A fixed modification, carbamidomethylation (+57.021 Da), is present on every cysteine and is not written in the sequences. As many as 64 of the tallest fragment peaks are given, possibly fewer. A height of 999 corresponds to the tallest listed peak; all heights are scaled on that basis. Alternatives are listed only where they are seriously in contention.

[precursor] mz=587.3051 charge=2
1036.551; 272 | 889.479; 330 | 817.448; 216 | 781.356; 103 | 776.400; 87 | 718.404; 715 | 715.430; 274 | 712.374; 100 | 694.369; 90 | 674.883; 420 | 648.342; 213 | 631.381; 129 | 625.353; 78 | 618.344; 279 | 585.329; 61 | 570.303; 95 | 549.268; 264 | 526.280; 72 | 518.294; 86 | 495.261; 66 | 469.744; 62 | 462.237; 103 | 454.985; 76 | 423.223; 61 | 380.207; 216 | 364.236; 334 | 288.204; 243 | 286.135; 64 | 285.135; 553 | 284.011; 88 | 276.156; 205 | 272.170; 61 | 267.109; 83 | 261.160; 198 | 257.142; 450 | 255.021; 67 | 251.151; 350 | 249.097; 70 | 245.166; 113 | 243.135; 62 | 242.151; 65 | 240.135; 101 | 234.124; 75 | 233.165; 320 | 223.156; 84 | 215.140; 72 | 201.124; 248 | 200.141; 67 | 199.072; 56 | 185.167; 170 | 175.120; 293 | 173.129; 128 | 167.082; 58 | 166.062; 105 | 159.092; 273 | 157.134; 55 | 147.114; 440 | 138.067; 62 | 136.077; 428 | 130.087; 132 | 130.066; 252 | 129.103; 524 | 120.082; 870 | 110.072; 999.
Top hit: HFLQVSWEK, 0.99
Formula: C56H80N14O14 | Calculated monoisotopic mass: 1172.5978 Da | Precursor mass error: -1.9 ppm | Bond coverage: 8 of 8 | Source protein: DNA repair protein XRCC4 (XRCC4, Q13426) | Protein positions: 18-26 | Taxon: Homo sapiens | Observed mass: 1172.596 Da
Annotated peaks: y1 +K (147.114), y2 +E (276.156), y3 +W (462.237), y4 +S (549.268), y5 +V (648.342), y6 +Q (776.400), y7 +L (889.479), y8 +F (1036.551), b2 +HF (285.135), b4 +LQ (526.280), b5 +V (625.353), b6 +S (712.374), y1-H2O (129.103), y1-NH3 (130.087), b3-H2O (380.207), b6-H2O (694.369), a2 (257.142), FL-CO internal (233.165), LQ internal (242.151), FL internal (261.160), Imm-H (110.072), Imm-F (120.082), Imm-W (159.092)

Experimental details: Organism: Homo sapiens. Fragmented using HCD.